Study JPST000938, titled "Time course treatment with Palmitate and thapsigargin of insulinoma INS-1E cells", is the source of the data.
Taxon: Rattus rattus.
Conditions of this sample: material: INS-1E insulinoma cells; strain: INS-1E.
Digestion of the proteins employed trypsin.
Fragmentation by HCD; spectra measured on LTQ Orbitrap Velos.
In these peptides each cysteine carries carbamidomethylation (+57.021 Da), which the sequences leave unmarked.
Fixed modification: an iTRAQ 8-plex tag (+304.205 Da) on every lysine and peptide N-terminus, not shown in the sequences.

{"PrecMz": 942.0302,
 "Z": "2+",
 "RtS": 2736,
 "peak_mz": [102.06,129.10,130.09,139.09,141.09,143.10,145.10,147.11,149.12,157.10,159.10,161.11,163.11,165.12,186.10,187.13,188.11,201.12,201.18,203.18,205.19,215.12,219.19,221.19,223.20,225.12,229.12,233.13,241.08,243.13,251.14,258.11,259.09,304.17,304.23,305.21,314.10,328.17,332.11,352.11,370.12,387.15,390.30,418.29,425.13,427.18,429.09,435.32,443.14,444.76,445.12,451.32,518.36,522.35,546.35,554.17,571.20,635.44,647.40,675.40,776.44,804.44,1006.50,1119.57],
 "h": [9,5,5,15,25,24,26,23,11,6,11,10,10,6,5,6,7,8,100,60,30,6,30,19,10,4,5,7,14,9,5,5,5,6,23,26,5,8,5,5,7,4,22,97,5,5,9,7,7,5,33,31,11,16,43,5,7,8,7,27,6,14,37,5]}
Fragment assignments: y1 = 451.32, y2 = 522.35, y3 = 635.44, b1 = 418.29, b2 = 546.35, b3 = 675.40, b4 = 804.44, b6 = 1006.50, b7 = 1119.57, a1 = 390.30, a2 = 518.36, a3 = 647.40, a4 = 776.44, internal ESD-H2O = 314.10, internal ESD = 332.11, internal QEE = 387.15, E immonium = 102.06, tag ion = 305.21
Ranked matches:
1. LQEESDLELAK	very high, 99%
Elemental formula: C68[13C]14H139N19[15N]2O28; Error: -2.7 ppm; Intensity explained: 37%; Bond coverage: 9 of 10; Source protein: Eukaryotic translation initiation factor 3 subunit J (Eif3j, A0JPM9); Location: 124-134; Observed mass: 1882.046 Da